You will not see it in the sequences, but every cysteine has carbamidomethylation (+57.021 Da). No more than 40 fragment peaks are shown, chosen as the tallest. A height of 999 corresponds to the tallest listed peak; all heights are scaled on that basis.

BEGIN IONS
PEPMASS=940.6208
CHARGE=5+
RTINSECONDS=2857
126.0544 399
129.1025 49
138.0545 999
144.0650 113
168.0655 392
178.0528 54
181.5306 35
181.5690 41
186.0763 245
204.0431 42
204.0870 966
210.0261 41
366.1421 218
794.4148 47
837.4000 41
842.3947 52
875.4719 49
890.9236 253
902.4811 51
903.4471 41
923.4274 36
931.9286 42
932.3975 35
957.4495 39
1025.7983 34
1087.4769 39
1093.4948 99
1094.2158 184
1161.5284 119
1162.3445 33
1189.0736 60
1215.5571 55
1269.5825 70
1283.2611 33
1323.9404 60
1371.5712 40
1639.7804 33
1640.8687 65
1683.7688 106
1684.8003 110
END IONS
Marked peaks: nothing assigned
Candidate: none found
Measured neutral mass: 4698.068 Da

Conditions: The sample under study is from Homo sapiens. Proteolysis was carried out with trypsin. Setup: Orbitrap Eclipse, HCD.